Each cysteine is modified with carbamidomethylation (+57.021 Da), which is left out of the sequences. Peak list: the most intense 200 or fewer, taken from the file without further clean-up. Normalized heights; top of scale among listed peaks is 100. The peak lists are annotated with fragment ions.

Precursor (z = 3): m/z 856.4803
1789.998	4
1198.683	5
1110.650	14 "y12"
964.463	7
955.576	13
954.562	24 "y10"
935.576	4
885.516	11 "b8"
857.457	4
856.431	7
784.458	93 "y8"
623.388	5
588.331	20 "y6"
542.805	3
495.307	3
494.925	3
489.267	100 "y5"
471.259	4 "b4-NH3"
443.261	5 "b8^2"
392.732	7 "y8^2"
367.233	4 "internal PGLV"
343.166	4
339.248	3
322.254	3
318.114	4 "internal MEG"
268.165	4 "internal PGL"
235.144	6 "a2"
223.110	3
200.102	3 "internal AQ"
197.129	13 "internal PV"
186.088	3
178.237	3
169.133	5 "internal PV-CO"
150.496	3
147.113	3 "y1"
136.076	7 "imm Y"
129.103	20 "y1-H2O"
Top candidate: YVKPGLVQIAQMEGVGLPVVPSGTK
ID confidence: 0.90
Close rivals: none
Mods: none; Elemental formula: C117H195N29O33S; Theoretical neutral mass: 2566.4193 Da; Error: -0.1 ppm; Cleavages seen: 7 of 24; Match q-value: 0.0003; From protein: Pre-mRNA cleavage complex 2 protein Pcf11 isoform X1 (LOC113502975, A0A7E5WIE8); Protein's organism: Trichoplusia ni

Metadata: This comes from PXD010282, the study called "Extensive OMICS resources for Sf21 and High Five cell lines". Organisms in this study: Spodoptera frugiperda and Trichoplusia ni. Conditions of this sample: strain: High Five; material: cells; extract: tryptic peptides, high pH reversed-phase prefractionated; method: MaxQuant Andromeda peak list, HCD FTMS. The sample was digested using trypsin. Multiply charged fragments may be listed at their singly charged m/z, since the data were charge-deconvoluted.